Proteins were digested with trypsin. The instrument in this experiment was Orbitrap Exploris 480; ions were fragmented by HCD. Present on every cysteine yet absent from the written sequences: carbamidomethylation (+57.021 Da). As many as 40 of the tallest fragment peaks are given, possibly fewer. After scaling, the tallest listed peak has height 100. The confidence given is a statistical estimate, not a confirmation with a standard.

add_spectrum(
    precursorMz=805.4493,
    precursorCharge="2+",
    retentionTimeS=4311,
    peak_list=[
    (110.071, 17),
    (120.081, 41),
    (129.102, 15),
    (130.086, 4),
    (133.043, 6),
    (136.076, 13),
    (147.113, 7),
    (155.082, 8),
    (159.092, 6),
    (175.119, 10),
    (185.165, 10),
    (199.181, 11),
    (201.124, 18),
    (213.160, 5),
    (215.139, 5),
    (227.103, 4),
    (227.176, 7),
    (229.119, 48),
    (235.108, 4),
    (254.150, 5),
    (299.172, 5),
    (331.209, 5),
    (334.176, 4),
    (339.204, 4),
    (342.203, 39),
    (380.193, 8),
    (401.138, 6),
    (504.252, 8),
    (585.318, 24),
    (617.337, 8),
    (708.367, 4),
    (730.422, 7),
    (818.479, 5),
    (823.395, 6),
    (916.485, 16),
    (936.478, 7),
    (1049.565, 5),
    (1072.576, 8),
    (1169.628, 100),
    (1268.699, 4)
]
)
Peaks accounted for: 175.119 -> y1, 504.252 -> y5, 617.337 -> y6, 730.422 -> y7, 916.485 -> y9, 1072.576 -> y11, 1169.628 -> y12, 585.318 -> y12^2, 1268.699 -> y13, 229.119 -> b2, 342.203 -> b3, 201.124 -> a2, 155.082 -> int(PG), 185.165 -> int(LV-CO), 199.181 -> int(LL-CO), 213.160 -> int(LV), 227.176 -> int(LL), 254.150 -> int(VPG)
Call: DLLVPGVGEIIGGSQR (confidence 0.99)
Modified residues: none | Precursor error: +0.3 ppm | From protein: Asparagine--tRNA ligase (asnS, A0A857DM13) | Organism: Dehalobacter restrictus | Termini: one end was not made by the enzyme